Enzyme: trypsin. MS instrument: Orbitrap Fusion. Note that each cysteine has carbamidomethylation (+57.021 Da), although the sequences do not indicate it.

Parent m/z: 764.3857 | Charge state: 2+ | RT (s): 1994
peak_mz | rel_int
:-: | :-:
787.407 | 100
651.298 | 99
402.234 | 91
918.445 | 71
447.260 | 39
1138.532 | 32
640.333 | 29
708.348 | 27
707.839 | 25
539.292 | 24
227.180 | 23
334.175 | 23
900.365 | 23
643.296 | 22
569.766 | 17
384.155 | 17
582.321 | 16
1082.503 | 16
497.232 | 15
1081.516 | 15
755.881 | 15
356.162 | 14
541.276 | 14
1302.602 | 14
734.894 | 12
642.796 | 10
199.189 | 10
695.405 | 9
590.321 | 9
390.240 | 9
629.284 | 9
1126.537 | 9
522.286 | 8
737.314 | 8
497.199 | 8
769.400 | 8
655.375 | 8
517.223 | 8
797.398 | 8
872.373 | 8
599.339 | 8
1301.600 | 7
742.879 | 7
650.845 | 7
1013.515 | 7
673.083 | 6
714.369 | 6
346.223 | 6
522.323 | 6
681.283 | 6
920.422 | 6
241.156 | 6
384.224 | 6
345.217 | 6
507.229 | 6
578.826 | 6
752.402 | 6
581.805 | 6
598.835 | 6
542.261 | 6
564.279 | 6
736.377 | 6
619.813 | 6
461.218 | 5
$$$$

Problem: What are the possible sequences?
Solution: LLYGYMFTHPGTK
Match confidence: 99%

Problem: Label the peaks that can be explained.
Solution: y(4) (402.234); y(5) (539.292); y(6) (640.333); y(7) (787.407); y(8) (918.445); y(9) (1081.516); y(10) (1138.532); y(10)^2+ (569.766); y(11) (1301.600); y(11)^2+ (651.298); y(12)^2+ (707.839); b(2) (227.180); b(3) (390.240); b(4) (447.260); b(9) (1126.537); y(4)-H2O (384.224); y(7)-H2O (769.400); y(11)-NH3^2+ (642.796); prec-NH3^2+ (755.881); internal-LYG (334.175); internal-YGY (384.155); internal-MFTH (517.223)